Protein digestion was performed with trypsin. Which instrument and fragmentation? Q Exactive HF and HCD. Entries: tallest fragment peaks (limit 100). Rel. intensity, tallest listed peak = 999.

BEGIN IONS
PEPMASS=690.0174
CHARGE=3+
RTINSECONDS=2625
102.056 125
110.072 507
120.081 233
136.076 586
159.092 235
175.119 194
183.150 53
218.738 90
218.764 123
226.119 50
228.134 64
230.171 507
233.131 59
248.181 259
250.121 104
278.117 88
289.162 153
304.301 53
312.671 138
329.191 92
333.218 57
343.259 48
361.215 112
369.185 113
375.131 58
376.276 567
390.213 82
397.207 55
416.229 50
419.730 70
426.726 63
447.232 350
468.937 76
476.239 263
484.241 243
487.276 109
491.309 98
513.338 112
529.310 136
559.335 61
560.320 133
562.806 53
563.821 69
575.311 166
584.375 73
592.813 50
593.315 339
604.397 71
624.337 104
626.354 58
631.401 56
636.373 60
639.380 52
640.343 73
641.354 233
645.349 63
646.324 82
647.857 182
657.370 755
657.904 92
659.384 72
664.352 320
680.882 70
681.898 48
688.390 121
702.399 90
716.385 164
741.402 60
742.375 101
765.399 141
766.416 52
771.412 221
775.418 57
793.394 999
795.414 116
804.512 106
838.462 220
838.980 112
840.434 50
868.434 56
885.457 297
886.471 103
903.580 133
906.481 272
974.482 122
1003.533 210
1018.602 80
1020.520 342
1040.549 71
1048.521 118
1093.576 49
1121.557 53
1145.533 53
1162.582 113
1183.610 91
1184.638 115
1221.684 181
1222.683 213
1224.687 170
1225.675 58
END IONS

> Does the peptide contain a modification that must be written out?
The answer is yes: a TMT 6/10/11-plex tag on the N-terminus.

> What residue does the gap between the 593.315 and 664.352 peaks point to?
The distance between the peaks is 71.037, which fits the residue mass of alanine (A), 71.037.

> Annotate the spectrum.
| m/z | ion |
|---|---|
| 175.12 | y1 +R |
| 289.16 | y3 +GG |
| 390.21 | y4 +T |
| 447.23 | y5 +G |
| 560.32 | y6 +L |
| 657.37 | y7 +P |
| 329.19 | y7^2 |
| 771.41 | y8 +N |
| 885.46 | y9 +N |
| 1048.52 | y10 +Y |
| 593.32 | b3 +[TMT6plex]-SFE |
| 664.35 | b4 +A |
| 793.39 | b5 +E |
| 906.48 | b6 +I |
| 1020.52 | b7 +N |
| 640.34 | y7-17 |
| 868.43 | y9-17 |
| 1145.53 | y11-17 |
| 575.31 | b3-18 |
| 765.40 | a5 |
| 102.06 | E immonium |
| 120.08 | F immonium |
| 136.08 | Y immonium |
| 230.17 | tag ion |

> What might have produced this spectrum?
[TMT6plex]-SFEAEINYNNPLGTGGR
Reliability: 0.99

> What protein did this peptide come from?
Ubiquitin carboxyl-terminal hydrolase 19 (Usp19, Q6J1Y9), residues 568 to 584.

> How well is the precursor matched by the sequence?
The computed m/z is 690.0148; the error is therefore +3.8 ppm.

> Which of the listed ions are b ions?
b3, b4, b5, b6 and b7.

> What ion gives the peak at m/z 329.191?
m/z 329.191 is y7^2: the last 7 residues (PLGTGGR), charge 2+.